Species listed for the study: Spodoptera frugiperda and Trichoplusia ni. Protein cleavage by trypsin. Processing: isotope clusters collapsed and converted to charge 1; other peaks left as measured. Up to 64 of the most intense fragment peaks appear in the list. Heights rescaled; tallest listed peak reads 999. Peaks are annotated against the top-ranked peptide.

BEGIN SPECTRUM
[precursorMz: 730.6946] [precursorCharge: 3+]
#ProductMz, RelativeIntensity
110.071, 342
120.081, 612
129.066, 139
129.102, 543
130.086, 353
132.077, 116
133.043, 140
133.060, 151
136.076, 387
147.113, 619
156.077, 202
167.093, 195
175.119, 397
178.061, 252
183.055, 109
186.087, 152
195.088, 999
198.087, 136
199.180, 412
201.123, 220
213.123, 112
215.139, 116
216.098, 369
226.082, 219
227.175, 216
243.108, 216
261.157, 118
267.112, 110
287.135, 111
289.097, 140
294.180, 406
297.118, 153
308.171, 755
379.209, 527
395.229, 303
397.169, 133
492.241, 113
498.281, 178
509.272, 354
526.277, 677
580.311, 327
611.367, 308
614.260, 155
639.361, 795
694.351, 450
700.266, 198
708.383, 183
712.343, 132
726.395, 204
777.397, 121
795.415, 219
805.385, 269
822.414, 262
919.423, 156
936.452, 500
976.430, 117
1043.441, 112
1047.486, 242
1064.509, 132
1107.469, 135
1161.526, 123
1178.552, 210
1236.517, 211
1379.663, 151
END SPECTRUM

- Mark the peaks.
  b2 at 195.088, b6 at 639.361, b3 at 308.171, b5 at 526.277, y1 at 147.113, imm(F) at 120.081, y1-H2O at 129.102, b4 at 379.209, y8 at 936.452, y6 at 694.351, y2 at 294.180, internal SQ at 216.098, y4 at 509.272, y1-NH3 at 130.086, imm(H) at 110.071, y5 at 580.311, a6 at 611.367, y3 at 395.229, y7-NH3 at 805.385, y7 at 822.414, y9-NH3 at 1047.486, internal LS at 201.123, b8-H2O at 795.415, internal NQ at 243.108, y10 at 1178.552, b7 at 726.395, a2 at 167.093, b7-H2O at 708.383, a5 at 498.281, y8-NH3 at 919.423, internal AN at 186.087, internal SQ-H2O at 198.087, y9 at 1064.509, y10-NH3 at 1161.526, internal FL at 261.157, y4-NH3 at 492.241, internal SQA at 287.135

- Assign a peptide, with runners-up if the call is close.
    GHLAFLSSQANQNQNANTFK (confidence 99%)

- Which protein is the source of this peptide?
  Cleavage and polyadenylation specificity factor subunit 4 (LOC118272779, A0A2H1WR44, Spodoptera frugiperda), residues 271 to 290.

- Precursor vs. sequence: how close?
  The error is +0.3 ppm, given a calculated m/z of 730.6944.